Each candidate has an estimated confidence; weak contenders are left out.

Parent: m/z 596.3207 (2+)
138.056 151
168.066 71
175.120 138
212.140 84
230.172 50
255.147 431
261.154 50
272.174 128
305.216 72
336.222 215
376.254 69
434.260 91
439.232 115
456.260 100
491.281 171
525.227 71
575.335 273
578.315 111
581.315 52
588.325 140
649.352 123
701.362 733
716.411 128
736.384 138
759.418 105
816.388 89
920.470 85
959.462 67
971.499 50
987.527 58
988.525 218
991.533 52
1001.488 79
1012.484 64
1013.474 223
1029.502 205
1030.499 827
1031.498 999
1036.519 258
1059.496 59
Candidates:
* (tmtpro)-ADSASPSPR | near certain
Mods: a TMTpro tag on the N-terminus | Theoretical neutral mass: 1190.6216 Da | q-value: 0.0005 | Neutral mass: 1190.627 Da | Order not fixed by the main ion series: P6-S7
Fragment assignments:
138.056 151 unassigned
168.066 71 unassigned
175.120 138 y1
212.140 84 unassigned
230.172 50 unassigned
255.147 431 y2-17
261.154 50 unassigned
272.174 128 y2
305.216 72 whole tag
336.222 215 unassigned
376.254 69 b1
434.260 91 unassigned
439.232 115 y4-17
456.260 100 y4
491.281 171 b2
525.227 71 unassigned
575.335 273 unassigned
578.315 111 b3
581.315 52 unassigned
588.325 140 unassigned
649.352 123 b4
701.362 733 y7
716.411 128 unassigned
736.384 138 b5
759.418 105 unassigned
816.388 89 y8
920.470 85 b7
959.462 67 unassigned
971.499 50 unassigned
987.527 58 unassigned
988.525 218 unassigned
991.533 52 unassigned
1001.488 79 unassigned
1012.484 64 unassigned
1013.474 223 unassigned
1029.502 205 unassigned
1030.499 827 unassigned
1031.498 999 unassigned
1036.519 258 unassigned
1059.496 59 unassigned

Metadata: Taxonomy: Mus musculus. Experimental condition: run type: fraction series; material: hippocampus; fraction: 20. The enzyme used for digestion was trypsin. The measurements used Orbitrap Exploris 480 as the mass spectrometer and HCD for fragmentation.